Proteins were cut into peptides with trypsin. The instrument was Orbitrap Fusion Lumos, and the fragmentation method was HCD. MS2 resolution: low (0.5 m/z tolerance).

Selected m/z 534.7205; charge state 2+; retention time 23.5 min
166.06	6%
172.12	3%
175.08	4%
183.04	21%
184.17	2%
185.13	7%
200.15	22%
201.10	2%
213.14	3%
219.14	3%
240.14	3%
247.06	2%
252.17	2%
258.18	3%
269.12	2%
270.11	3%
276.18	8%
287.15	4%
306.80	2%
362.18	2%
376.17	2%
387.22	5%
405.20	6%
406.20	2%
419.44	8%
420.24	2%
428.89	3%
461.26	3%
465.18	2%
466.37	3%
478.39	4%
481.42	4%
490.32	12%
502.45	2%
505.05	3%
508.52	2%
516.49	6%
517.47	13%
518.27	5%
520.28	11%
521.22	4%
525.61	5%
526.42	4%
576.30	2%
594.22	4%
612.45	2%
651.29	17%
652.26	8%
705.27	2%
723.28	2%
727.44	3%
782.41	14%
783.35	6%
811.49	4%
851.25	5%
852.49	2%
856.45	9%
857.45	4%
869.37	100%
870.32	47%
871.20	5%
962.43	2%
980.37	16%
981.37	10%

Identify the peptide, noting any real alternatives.
AQSMMDEEK, probability 0.99

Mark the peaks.
869.37 is y7, 870.32 is y7 M+1, 200.15 is b2, 183.04 is b2-NH3, 651.29 is y5, 980.37 is y8-NH3, 782.41 is y6, 490.32 is y8-H2O^2, 520.28 is y4, 981.37 is y8-NH3 M+1, 652.26 is y5 M+1, 276.18 is y2, 783.35 is y6 M+1, 405.20 is y3, 387.22 is y3-H2O, 287.15 is b3, 258.18 is y2-H2O, 270.11 is b3-NH3, 172.12 is a2, 406.20 is y3 M+1, 269.12 is b3-H2O

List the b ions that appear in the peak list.
b2 and b3.